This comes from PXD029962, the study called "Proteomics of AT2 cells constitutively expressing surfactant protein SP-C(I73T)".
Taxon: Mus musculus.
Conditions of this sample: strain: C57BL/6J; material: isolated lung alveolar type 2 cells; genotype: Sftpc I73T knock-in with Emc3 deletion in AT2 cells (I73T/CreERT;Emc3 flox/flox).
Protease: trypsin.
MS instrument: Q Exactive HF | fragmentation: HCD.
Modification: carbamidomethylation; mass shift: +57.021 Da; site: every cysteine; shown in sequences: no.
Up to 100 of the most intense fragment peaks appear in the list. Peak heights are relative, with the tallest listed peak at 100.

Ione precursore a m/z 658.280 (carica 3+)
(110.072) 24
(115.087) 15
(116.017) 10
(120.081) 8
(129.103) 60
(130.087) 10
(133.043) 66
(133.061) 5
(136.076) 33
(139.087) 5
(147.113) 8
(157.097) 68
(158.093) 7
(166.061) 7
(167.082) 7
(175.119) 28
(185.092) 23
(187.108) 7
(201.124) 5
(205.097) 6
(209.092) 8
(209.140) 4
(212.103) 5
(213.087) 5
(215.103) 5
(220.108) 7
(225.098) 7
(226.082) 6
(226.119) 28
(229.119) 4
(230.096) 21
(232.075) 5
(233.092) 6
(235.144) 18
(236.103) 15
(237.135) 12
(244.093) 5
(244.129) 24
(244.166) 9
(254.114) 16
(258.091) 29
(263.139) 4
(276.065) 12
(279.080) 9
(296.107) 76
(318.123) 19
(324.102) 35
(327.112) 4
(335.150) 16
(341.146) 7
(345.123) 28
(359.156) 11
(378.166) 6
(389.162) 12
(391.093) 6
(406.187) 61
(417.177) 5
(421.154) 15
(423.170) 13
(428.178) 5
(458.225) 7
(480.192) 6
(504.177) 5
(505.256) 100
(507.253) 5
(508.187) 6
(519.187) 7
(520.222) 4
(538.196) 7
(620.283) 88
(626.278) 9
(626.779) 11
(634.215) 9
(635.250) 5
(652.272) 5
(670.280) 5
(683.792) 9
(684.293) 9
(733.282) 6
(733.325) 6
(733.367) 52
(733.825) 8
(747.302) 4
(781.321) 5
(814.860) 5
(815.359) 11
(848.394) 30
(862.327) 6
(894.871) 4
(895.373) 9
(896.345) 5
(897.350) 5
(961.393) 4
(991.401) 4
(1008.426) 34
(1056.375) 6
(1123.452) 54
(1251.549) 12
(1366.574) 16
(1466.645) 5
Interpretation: SPCYVDKDCDLDVACR - 99%
Mods: only the fixed ones
Chemical formula: C79H125N23O30S3
Backbone bonds with an ion: 14 of 15
Protein: Aldehyde dehydrogenase, dimeric NADP-preferring (Aldh3a1, P47739)
Organism: Mus musculus
Precursor neutral mass: 1971.818 Da
Annotated peaks: 133.043 is C(cam) immonium; 136.076 is Y immonium; 157.097 is a2; 158.093 is y1-17; 167.082 is b2-18; 175.119 is y1; 185.092 is b2; 187.108 is int. VD-28; 201.124 is int. DL-28; 215.103 is int. VD; 229.119 is int. DL; 230.096 is int. PC-28; 232.075 is int. AC; 235.144 is int. YV-28; 244.129 is int. DK; 258.091 is int. PC; 263.139 is int. YV; 276.065 is int. DC; 296.107 is int. CY-28; 318.123 is y2-17; 324.102 is int. CY; 327.112 is b3-18; 335.150 is y2; 345.123 is b3; 359.156 is int. DKD; 378.166 is int. YVD; 389.162 is y3-17; 391.093 is int. DCD; 406.187 is y3; 417.177 is b7-17^2; 421.154 is int. PCY; 423.170 is int. CYV; 458.225 is int. VDKD; 480.192 is a4; 504.177 is int. DCDL; 505.256 is y4; 508.187 is b4; 519.187 is int. DKDC; 520.222 is int. PCYV; 538.196 is int. CYVD; 620.283 is y5; 626.278 is y10^2; 626.779 is y10^2 13C; 635.250 is int. PCYVD; 652.272 is parent-18^3; 683.792 is y11^2; 684.293 is y11^2 13C; 733.325 is y12^2; 733.367 is y6; 733.825 is y12^2 13C; 814.860 is y13^2; 848.394 is y7; 894.871 is y14^2; 895.373 is y14^2 13C; 991.401 is y8-17; 1008.426 is y8; 1123.452 is y9; 1251.549 is y10; 1366.574 is y11